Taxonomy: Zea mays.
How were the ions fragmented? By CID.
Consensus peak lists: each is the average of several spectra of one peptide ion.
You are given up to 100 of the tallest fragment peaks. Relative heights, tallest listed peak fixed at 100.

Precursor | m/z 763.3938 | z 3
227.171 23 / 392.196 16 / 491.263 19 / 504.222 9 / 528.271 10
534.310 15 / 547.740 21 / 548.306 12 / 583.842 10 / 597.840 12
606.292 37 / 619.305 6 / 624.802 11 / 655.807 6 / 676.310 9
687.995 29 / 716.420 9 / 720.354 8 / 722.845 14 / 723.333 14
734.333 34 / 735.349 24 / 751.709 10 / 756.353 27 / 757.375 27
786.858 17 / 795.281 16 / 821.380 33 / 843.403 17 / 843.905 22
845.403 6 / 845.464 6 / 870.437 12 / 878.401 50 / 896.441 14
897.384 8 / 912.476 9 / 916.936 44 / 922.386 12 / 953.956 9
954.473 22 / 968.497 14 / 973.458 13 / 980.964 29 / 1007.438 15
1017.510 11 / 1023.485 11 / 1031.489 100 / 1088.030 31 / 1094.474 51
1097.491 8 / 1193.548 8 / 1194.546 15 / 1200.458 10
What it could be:
1) LLTQFLEHLVSEGSQDVHVH	0.99
Modified residues: none; Monoisotopic mass: 2287.1597 Da; Order not fixed by the main ion series: H8-L9, V19-H20
Fragment matches: y18(2+) 1031.489, y10 1094.474, y8 878.401, y16(2+) 916.936, y5 606.292, y6 734.333, y7 821.380, y19(2+) 1088.030, y18(3+) 687.995, y17(2+) 980.964, prec-H2O(3+) 757.375, b2 227.171, y15(2+) iso1 843.905, y10(2+) 547.740, y4 491.263, y14(2+) 786.858, y15(2+) 843.403, y3 392.196, y9 1007.438, b9(2+) 548.306, b10(2+) 597.840, b18(2+) 1017.510, y9(2+) 504.222, b6 716.420, y11 1193.548, b7 845.464